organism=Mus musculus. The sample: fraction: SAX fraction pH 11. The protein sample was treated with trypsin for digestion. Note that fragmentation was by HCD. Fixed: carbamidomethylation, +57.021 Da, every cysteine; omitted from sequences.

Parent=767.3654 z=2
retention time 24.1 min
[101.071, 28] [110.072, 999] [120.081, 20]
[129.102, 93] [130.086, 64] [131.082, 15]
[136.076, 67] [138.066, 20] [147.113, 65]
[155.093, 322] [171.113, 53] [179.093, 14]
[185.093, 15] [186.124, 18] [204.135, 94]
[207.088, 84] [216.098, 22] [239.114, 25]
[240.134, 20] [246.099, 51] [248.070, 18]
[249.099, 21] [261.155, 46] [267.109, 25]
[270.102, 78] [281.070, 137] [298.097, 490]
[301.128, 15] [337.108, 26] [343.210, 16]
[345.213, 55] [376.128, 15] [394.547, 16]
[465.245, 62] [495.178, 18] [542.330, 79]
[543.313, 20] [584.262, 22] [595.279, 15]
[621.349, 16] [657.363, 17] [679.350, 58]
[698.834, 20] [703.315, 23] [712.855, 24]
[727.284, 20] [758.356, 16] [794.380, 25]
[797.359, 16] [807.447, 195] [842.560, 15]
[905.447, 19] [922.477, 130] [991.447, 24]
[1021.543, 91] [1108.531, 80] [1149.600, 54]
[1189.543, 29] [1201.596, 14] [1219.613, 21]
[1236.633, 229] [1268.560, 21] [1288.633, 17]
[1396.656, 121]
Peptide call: HCSQVDSVRGFGGK
Assignment confidence: very strong
PTMs: only the fixed ones
Formula: C63H100N22O21S
Explained intensity: 68%
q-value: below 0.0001
Source protein: Src substrate cortactin (Cttn, Q60598)
Taxon: Mus musculus
Precursor neutral mass: 1532.716 Da
Order not shown by the fragments: S7-V8, G10-F11
Fragment annotation:
[101.071, 28](immonium Q) [110.072, 999](immonium H) [120.081, 20](immonium F)
[129.102, 93](y1-H2O) [130.086, 64](y1-NH3) [131.082, 15](none)
[136.076, 67](none) [138.066, 20](none) [147.113, 65](y1)
[155.093, 322](none) [171.113, 53](none) [179.093, 14](none)
[185.093, 15](none) [186.124, 18](y2-H2O) [204.135, 94](y2)
[207.088, 84](none) [216.098, 22](int(SQ)) [239.114, 25](none)
[240.134, 20](none) [246.099, 51](none) [248.070, 18](int(CS))
[249.099, 21](none) [261.155, 46](y3) [267.109, 25](none)
[270.102, 78](a2) [281.070, 137](none) [298.097, 490](b2)
[301.128, 15](none) [337.108, 26](none) [343.210, 16](int(SVR))
[345.213, 55](none) [376.128, 15](int(CSQ)) [394.547, 16](none)
[465.245, 62](y5) [495.178, 18](b4-H2O) [542.330, 79](none)
[543.313, 20](none) [584.262, 22](none) [595.279, 15](none)
[621.349, 16](y6) [657.363, 17](none) [679.350, 58](none)
[698.834, 20](y13²⁺) [703.315, 23](none) [712.855, 24](none)
[727.284, 20](b6) [758.356, 16](precursor-H2O²⁺) [794.380, 25](none)
[797.359, 16](none) [807.447, 195](y8) [842.560, 15](none)
[905.447, 19](y9-NH3) [922.477, 130](y9) [991.447, 24](none)
[1021.543, 91](y10) [1108.531, 80](none) [1149.600, 54](y11)
[1189.543, 29](none) [1201.596, 14](none) [1219.613, 21](y12-NH3)
[1236.633, 229](y12) [1268.560, 21](none) [1288.633, 17](none)
[1396.656, 121](y13)